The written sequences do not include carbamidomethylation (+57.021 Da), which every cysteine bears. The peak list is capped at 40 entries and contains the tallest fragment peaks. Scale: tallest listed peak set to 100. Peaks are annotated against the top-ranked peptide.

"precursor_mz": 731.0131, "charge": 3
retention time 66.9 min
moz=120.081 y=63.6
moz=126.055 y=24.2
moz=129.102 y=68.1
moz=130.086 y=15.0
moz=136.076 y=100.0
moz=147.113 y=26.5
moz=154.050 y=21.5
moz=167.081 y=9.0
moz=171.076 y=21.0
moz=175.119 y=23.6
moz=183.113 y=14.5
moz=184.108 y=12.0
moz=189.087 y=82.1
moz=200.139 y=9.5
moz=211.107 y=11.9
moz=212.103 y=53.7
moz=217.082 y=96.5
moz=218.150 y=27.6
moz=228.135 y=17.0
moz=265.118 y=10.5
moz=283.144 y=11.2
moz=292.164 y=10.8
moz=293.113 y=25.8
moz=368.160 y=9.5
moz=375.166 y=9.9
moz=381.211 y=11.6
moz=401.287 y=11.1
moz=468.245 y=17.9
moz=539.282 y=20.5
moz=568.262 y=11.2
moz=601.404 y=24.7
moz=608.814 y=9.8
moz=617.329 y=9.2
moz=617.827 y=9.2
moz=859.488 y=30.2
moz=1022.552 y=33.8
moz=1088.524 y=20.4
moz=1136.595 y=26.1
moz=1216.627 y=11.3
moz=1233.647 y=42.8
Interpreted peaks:
120.08  immonium F
129.10  y1-H2O
130.09  y1-NH3
136.08  immonium Y
147.11  y1
189.09  a2
200.14  y2-H2O
217.08  b2
218.15  y2
265.12  int(YE-CO)
292.16  int(YK)
293.11  int(YE)
368.16  int(GFY)
381.21  y3
468.25  y4
539.28  y5
608.81  y11++
1088.52  y10
1216.63  y11
Plausible peptides:
1. SEVGFYEYKGESYIASYAK (fairly high)
Formula: C102H143N21O33
Mass error: +0.8 ppm
Matched intensity: 60%
Backbone bonds with an ion: 8 of 18
Protein match: Methyl-accepting chemotaxis protein (TDE_1009, Q73NZ1)
Protein positions: 244-262
Precursor neutral mass: 2190.017 Da
Stretches of unproven order: S1-E2, V3-Y8, G10-I14

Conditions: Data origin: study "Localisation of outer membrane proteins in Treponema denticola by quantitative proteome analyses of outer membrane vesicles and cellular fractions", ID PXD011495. Sample species: Treponema denticola ATCC 35405. Label-free proteomics of Treponema denticola outer membrane vesicles and cellular fractions to localise outer membrane proteins and lipoproteins. Whole cell samples are compared with other fractions across replicates. Experimental condition: strain: ATCC 35405. Proteins were subjected to digestion with trypsin. Instrument = Q Exactive.